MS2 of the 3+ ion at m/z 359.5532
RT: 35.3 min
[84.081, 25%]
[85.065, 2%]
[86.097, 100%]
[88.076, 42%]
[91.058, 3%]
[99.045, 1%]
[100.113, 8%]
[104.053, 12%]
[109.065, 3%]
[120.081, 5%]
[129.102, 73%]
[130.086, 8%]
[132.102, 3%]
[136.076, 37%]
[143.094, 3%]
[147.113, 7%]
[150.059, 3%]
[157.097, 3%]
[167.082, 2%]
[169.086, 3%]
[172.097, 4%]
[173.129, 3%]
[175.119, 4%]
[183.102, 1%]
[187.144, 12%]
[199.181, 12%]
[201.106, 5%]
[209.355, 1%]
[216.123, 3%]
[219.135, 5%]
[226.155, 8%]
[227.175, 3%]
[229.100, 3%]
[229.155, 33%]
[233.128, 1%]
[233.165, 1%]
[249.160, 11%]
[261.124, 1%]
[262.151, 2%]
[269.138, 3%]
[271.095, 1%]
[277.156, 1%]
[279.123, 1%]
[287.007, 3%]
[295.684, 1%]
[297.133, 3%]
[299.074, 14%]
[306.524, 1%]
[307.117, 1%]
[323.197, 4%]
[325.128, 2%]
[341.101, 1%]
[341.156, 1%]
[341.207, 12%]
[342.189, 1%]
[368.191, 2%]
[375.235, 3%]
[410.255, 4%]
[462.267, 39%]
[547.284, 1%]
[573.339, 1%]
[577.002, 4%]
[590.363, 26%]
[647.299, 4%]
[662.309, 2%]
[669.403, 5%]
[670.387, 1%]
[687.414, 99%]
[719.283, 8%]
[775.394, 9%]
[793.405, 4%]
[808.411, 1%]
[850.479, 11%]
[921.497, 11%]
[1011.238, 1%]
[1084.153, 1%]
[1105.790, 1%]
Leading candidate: LLYPKSLSR
Est. probability: 99%
Modified residues: none
Calculated mass: 1075.6390 Da
Precursor mass error: -1.1 ppm
Intensity explained: 53%
Precursor neutral mass: 1075.638 Da
Residues whose order the peaks leave open: none
Peak annotations:
86.097,imm L/I
687.414,y6
462.267,y4
136.076,imm Y
590.363,y5
84.081,imm K-17
199.181,a2
249.160,internal LY-28
850.479,y7
226.155,internal PK
669.403,y6-18
175.119,y1
375.235,y3
227.175,b2
262.151,y2
670.387,y6-17
295.684,y5^2
573.339,y5-17
233.128,internal YP-28
261.124,internal YP
277.156,internal LY

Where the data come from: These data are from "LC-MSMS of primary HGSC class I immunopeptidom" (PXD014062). Species sampled: Homo sapiens. Experimental condition: material: ovarian tumor tissue; clinical group: high-grade serous ovarian carcinoma; extract: MHC class I immunoprecipitated peptides (W6/32). The spectra come from peptides that were not subjected to protease digestion. Instrument used: Q Exactive HF.